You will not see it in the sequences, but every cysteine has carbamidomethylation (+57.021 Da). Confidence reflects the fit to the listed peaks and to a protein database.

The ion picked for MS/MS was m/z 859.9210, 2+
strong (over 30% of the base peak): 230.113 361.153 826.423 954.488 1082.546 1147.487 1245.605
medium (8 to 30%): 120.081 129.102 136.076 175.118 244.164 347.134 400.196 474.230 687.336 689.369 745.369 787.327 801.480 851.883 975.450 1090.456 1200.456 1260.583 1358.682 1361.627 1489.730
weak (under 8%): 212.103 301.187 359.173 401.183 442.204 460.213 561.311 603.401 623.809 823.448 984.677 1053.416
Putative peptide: TQMIYQQHQSWLR, probability 0.99
Modifications: none; Theoretical neutral mass: 1717.8359 Da; Error: -4.9 ppm; Intensity explained: 56%; Bond coverage: 9 of 12; Protein: Tissue-type plasminogen activator (PLAT, P00750); Precursor neutral mass: 1717.827 Da; Residues the ladder does not order: T1-Q2, S10-L12
Annotation: immonium Y 136.076 | y1 175.118 | b2-H2O 212.103 | b2 230.113 | b3 361.153 | b4 474.230 | y4 561.311 | y5 689.369 | y11²⁺ 745.369 | y6 826.423 | y7 954.488 | y8 1082.546 | y9 1245.605 | y10 1358.682 | y11 1489.730

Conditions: Sample: Homo sapiens. The study compares the secreted proteins (secretome) of parental MDA-MB-231 breast cancer cells and a bone-tropic subclone (1833). Both were grown under normoxia or hypoxia for 24 h. Conditioned media were analysed by label-free proteomics (two repeats) and by SILAC with standard and reverse labelling (two repeats). The protease used was trypsin. Fragmented using HCD.